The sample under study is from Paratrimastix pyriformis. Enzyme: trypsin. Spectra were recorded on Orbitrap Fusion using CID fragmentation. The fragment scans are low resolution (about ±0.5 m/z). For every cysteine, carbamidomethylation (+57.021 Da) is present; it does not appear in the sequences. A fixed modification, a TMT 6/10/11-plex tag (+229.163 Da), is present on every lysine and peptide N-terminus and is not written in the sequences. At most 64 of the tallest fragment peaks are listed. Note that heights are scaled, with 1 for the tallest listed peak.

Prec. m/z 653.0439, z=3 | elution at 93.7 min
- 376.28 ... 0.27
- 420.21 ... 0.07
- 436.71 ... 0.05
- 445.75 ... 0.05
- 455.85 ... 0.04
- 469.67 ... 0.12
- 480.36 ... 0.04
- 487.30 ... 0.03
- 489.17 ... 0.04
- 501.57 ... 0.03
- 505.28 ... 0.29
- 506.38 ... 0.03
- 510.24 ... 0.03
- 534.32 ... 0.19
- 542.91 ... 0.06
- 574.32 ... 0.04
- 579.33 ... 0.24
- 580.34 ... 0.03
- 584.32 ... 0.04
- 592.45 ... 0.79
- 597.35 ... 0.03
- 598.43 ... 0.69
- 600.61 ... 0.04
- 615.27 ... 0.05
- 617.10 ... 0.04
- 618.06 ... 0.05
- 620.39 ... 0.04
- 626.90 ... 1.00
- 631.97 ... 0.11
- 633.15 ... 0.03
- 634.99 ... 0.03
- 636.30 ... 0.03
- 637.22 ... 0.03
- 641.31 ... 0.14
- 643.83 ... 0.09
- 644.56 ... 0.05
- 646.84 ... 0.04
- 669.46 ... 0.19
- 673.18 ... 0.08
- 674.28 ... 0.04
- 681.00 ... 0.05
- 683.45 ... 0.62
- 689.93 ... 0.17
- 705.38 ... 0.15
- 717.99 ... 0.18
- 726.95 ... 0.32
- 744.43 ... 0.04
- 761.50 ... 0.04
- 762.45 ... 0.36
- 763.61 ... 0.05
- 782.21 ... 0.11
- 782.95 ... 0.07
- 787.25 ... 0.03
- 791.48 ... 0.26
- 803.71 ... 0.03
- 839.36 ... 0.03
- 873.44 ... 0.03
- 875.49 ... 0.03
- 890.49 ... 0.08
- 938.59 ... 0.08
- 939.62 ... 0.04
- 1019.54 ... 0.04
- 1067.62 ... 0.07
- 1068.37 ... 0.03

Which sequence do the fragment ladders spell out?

A neutral mass of 1956.110 Da follows from the precursor at m/z 653.0439 with charge 3+.

Beginning at water plus a proton (19.018), read the y ions from the C-terminus:
y1 376.28: +357.26 = K(+229.16)
y2 505.28: +129.00 = E
y3 592.45: +87.17 = S
y4 705.38: +112.93 = L/I
y5 762.45: +57.07 = G
y6 890.49: +128.04 = Q
y7 1019.54: +129.05 = E
From the final y ion to the full peptide (MH+): 937.58 = residues left unassigned

b ladder as read from the N-terminus, with a proton (1.007) as the base:
b2 480.36: +479.35 = possibly H + L/I, or S + Y, after taking off the terminal +229.16
b3 579.33: +98.97 = V
b? 938.59: +359.26 = residues left unassigned
b? 1067.62: +129.03 = E

So far the sequence reads [479.35 Da]V[359.26 Da]EQGLSEK, with masses in place of the unread parts. L is written for L/I.

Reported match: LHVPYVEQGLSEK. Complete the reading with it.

[TMT6plex]-LH weighs 479.306, for the gap of 479.35.
PYV weighs 359.185, for the gap of 359.26.
Total: 1956.109 Da calculated, 1956.110 Da from the precursor.

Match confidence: very high
Matched peaks: 376.28 -> y1, 505.28 -> y2, 592.45 -> y3, 705.38 -> y4, 762.45 -> y5, 890.49 -> y6, 445.75 -> y6²⁺, 1019.54 -> y7, 510.24 -> y7²⁺, 641.31 -> y9²⁺, 689.93 -> y10²⁺, 480.36 -> b2, 579.33 -> b3, 938.59 -> b6, 469.67 -> b6²⁺, 1067.62 -> b7, 534.32 -> b7²⁺, 598.43 -> b8²⁺, 626.90 -> b9²⁺, 683.45 -> b10²⁺, 726.95 -> b11²⁺, 791.48 -> b12²⁺, 487.30 -> y2-H2O, 574.32 -> y3-H2O, 744.43 -> y5-H2O, 717.99 -> b11-H2O²⁺, 506.38 -> y2 isotope, 580.34 -> b3 isotope, 763.61 -> y5 isotope, 939.62 -> b6 isotope